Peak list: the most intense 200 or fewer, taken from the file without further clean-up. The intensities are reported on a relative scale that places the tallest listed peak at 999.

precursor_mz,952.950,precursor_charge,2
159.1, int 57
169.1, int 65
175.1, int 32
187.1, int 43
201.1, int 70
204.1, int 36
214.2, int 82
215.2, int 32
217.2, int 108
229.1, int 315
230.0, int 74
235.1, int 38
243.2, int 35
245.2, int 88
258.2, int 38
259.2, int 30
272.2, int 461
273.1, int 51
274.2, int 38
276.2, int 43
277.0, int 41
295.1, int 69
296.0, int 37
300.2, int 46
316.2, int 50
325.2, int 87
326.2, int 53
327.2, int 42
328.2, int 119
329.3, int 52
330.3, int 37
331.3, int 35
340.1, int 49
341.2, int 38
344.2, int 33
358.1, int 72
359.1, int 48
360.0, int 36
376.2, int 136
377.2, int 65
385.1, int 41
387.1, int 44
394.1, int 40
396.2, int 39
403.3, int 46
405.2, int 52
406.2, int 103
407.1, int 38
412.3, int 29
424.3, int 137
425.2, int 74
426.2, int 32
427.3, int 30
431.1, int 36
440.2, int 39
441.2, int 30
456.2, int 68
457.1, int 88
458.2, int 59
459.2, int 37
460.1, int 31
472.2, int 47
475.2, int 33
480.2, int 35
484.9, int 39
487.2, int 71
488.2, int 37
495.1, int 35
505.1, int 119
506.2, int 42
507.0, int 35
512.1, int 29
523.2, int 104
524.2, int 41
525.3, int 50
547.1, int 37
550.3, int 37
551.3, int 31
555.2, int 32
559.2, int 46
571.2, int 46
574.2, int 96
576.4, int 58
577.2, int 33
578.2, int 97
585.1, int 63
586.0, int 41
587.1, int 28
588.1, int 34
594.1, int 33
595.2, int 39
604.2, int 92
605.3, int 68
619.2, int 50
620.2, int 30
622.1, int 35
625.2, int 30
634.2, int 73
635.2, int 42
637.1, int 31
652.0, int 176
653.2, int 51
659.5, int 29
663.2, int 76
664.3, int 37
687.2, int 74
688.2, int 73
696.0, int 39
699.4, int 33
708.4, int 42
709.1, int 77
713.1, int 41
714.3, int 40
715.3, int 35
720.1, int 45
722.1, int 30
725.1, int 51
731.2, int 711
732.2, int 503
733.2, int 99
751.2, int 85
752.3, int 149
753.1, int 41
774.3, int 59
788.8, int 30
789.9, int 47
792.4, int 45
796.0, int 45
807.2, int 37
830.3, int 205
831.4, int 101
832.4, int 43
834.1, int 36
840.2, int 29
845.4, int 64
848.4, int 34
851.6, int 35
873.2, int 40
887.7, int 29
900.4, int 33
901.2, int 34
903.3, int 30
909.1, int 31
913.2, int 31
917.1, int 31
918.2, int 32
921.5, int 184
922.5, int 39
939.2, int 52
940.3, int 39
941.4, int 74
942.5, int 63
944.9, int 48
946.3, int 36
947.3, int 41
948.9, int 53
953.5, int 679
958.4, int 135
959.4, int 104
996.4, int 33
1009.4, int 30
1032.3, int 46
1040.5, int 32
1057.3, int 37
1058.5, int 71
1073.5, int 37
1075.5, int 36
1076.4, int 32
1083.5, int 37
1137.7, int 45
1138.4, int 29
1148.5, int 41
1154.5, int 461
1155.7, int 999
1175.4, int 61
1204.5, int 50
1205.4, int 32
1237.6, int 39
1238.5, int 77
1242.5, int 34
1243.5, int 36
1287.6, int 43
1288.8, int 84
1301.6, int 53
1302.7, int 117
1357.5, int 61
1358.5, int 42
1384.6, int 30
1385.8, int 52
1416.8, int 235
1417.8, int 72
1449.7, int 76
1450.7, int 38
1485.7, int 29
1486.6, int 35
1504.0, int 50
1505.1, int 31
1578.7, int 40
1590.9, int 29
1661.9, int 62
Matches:
1. VEVEFM[Oxidation]PVQVPNDEEK | 99%
PTMs: oxidation on M6
Formula: C83H129N19O30S
Explained intensity: 20%
Backbone bonds with an ion: 13 of 15
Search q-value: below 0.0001
Source protein: Lysophosphatidylcholine acyltransferase 2 (LPCAT2, Q7L5N7)
Species: Homo sapiens
Residues whose order the peaks leave open: V1-E2, E15-K16
Ions assigned:
276.2,y2
405.2,y3
634.2,y5
731.2,y6
958.4,y8
1154.5,y10
578.2,y10²⁺
1301.6,y11
229.1,b2
328.2,b3
457.1,b4
604.2,b5
751.2,b6
848.4,b7
947.3,b8
1075.5,b9
1385.8,b12
201.1,a2
300.2,a3
830.3,y7 or b7-H2O
959.4,y8 iso1

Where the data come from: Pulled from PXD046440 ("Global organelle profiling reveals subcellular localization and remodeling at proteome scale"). Organisms in this study: Homo sapiens and Human coronavirus OC43. Experimental condition: strain: HEK293; material: cells. Proteins were subjected to digestion with trypsin. Fragmentation was carried out by HCD, with Orbitrap Fusion Lumos as the instrument. Expect fragment mass errors of up to 0.5 m/z.